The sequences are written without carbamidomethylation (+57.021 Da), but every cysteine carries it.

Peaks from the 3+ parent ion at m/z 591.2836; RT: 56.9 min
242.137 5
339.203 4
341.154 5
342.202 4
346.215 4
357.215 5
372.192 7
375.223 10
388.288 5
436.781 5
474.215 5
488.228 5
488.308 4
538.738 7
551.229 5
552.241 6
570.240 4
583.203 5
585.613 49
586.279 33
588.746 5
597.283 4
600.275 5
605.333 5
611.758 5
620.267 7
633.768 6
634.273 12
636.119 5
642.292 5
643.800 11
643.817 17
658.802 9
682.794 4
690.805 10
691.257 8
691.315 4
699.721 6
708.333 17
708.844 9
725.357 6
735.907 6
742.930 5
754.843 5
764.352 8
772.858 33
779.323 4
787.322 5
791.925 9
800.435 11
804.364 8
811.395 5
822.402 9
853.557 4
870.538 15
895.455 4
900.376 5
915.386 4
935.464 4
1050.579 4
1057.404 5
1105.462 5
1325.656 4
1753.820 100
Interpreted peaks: y3 +LDK (375.22); y4 +L (488.31); y6 +CY (811.40); y10++ (643.82); y11++ +E (708.33); y12++ +E (772.86); y13++ +V (822.40); y3-H2O (357.22); y12-NH3++ (764.35); b9-H2O++ (552.24); b10-H2O++ (633.77); b11-NH3++ (690.81); b13-H2O++ (804.36); p-NH3+++ (585.61); internal LLD (342.20)
First choice: QVEEGRDFCYLLDK 99%
Elemental formula: C77H118N20O26S; Share of listed intensity explained: 32%; Cleavages seen: 7 of 13; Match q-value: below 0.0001; From protein: DUF3857 domain-containing protein (SAMN05444388_101365, A0A1M5GDM5); Protein positions: 40-53; Taxon: Flavobacterium johnsoniae; Order not shown by the fragments: G5-F8, C9-Y10, L12-K14

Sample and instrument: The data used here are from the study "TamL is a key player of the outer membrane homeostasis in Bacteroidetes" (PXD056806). Derived from Flavobacterium johnsoniae. Sample conditions: medium: CYE medium. The peptides come from proteins digested with trypsin. What were the spectra measured on? timsTOF Pro.